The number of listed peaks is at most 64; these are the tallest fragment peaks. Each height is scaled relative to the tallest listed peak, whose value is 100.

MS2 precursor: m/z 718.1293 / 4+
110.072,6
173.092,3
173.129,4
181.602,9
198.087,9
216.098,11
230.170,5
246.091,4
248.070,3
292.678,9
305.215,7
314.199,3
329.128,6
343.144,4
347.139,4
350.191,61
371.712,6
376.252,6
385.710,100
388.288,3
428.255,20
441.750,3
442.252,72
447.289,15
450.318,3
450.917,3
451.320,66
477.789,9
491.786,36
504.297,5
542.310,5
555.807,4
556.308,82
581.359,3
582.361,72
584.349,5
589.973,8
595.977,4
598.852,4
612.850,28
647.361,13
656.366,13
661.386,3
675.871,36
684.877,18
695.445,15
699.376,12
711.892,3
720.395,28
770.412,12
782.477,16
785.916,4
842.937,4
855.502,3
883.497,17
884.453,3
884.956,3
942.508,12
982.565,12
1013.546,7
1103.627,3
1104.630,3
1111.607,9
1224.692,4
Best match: [TMTpro]-AAHDALVELSGAMNTAAC[Carbamidomethyl]SLMK[TMTpro]
P(correct): 99%
Runners-up: n/a
Modifications: a TMTpro tag on the N-terminus, carbamidomethylation on C18 and a TMTpro tag on K22; Formula: C109[13C]14H207N29[15N]4O38S3; Monoisotopic mass: 2868.4793 Da; Precursor mass error: +3.1 ppm; Backbone bonds with an ion: 20 of 21; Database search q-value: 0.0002; From protein: Fumarate hydratase, mitochondrial (Fh, P97807); Observed mass: 2868.488 Da; Termini: one end was not made by the enzyme
Ion assignments: 385.71 -> b5(2+), 556.31 -> b8(2+), 582.36 -> y2, 442.25 -> b6(2+), 451.32 -> y1, 350.19 -> b4(2+), 491.79 -> b7(2+), 675.87 -> b11-H2O(2+), 612.85 -> b9(2+), 720.40 -> b12(2+), 684.88 -> b11(2+), 883.50 -> b6, 782.48 -> y4, 695.45 -> y3, 447.29 -> b2, 656.37 -> b10(2+), 647.36 -> b10-H2O(2+), 770.41 -> b5, 982.57 -> b7, 699.38 -> b4, 942.51 -> y5, 216.10 -> internal NT, 292.68 -> b3(2+), 1111.61 -> b8, 198.09 -> internal NT-H2O, 305.22 -> tag ion, 1013.55 -> y6, 110.07 -> imm. H, 329.13 -> internal MNT-H2O, 376.25 -> b1, 584.35 -> b3, 1224.69 -> b9, 785.92 -> b13(2+), 246.09 -> internal MN, 347.14 -> internal MNT, 842.94 -> b14(2+), 884.96 -> b15-H2O(2+) isotope, 173.09 -> internal TA, 855.50 -> a6, 248.07 -> internal C[Carbamidomethyl]S, 884.45 -> b15-H2O(2+)

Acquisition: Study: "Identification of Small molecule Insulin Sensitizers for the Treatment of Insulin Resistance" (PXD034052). Taxon: Mus musculus. The sample: multiplex: pooled TMTpro-16plex channels of mixed experimental conditions. Proteins were subjected to digestion with trypsin. Which instrument and fragmentation? Orbitrap Eclipse and HCD.